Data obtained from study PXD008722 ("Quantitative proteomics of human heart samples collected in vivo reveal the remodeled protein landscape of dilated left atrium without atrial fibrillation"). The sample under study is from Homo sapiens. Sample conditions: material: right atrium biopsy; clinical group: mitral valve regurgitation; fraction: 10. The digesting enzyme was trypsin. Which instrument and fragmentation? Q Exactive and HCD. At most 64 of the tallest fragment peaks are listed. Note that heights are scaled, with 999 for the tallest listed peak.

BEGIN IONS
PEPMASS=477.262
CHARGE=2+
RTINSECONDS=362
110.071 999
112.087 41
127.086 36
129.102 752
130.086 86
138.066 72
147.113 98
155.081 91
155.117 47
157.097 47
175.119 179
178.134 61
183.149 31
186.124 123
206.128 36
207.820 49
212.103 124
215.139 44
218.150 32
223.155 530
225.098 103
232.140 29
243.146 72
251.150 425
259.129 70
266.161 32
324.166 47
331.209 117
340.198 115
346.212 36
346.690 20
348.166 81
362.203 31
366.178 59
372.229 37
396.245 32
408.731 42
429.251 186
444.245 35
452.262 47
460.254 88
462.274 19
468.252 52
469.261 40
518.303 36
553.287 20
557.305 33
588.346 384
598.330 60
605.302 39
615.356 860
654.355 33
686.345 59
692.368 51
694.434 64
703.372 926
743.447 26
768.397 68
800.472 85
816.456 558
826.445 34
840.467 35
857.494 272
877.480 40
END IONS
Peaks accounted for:
175.119: y1 +R
232.140: y2 +G
331.209: y3 +V
460.254: y4 +E
588.346: y5 +K
703.372: y6 +D
816.456: y7 +L
408.731: y7 2+
251.150: b2 +HL
366.178: b3 +D
686.345: y6-NH3
348.166: b3-H2O
605.302: b5-H2O
223.155: a2
468.252: p-H2O 2+
129.102: internal-VG-CO
157.097: internal-VG
110.071: immonium H
112.087: immonium R-NH3
Plausible peptides: {"HLDKEVGR": "firm"}
PTMs: none; Calculated mass: 952.5090 Da; Matched intensity: 60%; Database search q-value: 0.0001; Neutral mass: 952.509 Da; Order not shown by the fragments: none